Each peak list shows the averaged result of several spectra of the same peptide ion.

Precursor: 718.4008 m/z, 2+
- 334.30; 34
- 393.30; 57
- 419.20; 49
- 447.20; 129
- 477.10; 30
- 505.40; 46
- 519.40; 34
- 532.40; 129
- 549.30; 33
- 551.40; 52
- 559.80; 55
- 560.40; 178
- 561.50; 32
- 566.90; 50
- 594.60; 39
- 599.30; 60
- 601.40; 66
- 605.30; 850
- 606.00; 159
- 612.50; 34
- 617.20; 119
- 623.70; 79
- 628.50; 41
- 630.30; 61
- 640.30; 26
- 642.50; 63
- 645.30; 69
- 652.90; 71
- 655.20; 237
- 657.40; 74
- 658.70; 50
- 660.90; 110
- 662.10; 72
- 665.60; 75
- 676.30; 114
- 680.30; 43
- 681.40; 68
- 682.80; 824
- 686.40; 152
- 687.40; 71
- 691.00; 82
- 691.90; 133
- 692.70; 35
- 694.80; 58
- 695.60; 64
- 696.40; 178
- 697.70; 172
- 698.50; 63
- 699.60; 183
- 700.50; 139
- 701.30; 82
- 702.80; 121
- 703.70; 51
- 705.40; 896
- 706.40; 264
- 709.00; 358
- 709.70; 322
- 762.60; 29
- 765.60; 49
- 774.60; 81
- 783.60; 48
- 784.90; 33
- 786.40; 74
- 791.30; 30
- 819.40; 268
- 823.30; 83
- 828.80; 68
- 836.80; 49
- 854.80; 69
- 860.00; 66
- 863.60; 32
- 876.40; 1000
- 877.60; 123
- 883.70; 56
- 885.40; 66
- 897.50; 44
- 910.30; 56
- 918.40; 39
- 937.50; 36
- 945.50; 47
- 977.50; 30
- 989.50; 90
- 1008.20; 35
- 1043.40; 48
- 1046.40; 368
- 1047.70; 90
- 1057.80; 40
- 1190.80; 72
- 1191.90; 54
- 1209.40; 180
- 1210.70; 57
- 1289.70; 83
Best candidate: IIYGLGNPGSAFVK
Confidence in the match: high
Runners-up: none found
Molecular formula: C68H106N16O18
Bonds covered: 9 of 13
Protein: Probable peptidyl-tRNA hydrolase (pth1, O74806)
Stretches of unproven order: P8-G9, S10-A11, F12-V13
Fragment ions: y3 at 393.30; a4 at 419.20; b4 at 447.20; a5 at 532.40; y5 at 551.40; b5 at 560.40; b5 isotope at 561.50; b6-H2O at 599.30; y12 2+ at 605.30; b6 at 617.20; y7 at 705.40; y7 isotope at 706.40; precursor-H2O 2+ at 709.00; y8 at 819.40; y9 at 876.40; y9 isotope at 877.60; b9 at 885.40; y10 at 989.50; b11 at 1043.40; y11 at 1046.40; y12 at 1209.40; b13 at 1289.70

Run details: Material from Schizosaccharomyces pombe was analysed. Fragmentation used: CID. MS2 resolution: low (0.5 m/z tolerance).